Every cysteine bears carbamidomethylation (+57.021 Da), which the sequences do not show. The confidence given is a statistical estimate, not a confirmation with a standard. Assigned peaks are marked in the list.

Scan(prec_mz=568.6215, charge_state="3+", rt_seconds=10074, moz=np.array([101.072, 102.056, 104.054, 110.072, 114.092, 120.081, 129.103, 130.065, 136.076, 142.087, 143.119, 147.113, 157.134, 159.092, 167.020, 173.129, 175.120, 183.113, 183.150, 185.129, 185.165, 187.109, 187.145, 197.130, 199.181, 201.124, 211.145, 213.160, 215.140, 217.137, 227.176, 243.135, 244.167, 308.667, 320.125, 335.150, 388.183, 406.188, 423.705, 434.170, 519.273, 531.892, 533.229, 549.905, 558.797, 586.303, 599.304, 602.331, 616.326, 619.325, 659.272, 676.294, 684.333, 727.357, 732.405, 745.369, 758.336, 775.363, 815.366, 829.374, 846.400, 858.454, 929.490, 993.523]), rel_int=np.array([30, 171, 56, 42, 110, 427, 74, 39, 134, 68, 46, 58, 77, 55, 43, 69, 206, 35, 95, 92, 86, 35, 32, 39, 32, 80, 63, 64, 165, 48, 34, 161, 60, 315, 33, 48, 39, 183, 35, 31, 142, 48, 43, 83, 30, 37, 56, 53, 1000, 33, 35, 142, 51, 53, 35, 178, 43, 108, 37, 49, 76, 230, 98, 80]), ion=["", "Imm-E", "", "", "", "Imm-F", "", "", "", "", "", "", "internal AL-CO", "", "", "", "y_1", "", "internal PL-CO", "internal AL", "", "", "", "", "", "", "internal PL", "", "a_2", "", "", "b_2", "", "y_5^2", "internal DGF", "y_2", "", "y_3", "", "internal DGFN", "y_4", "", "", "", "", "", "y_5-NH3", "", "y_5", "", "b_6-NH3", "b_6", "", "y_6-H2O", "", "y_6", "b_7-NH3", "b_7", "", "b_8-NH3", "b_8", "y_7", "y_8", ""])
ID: LEDGFNVALEPLACR (0.99)
PTMs: only the fixed ones | Formula: C74H118N20O24S | Monoisotopic mass: 1702.8349 Da | Precursor error: +4.6 ppm | Explained intensity: 68% | Cleavages seen: 10 of 14 | Protein: Cytosolic endo-beta-N-acetylglucosaminidase (ENGASE, Q8NFI3) | Location: 100-114 | Order not fixed by the main ion series: L1-E2, D3-N6

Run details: The sample was taken from Homo sapiens. Recorded for this sample: material: colorectal tissue, microdissected cells (FFPE); clinical group: cancer. Digestion enzyme: trypsin. Fragmentation method: HCD.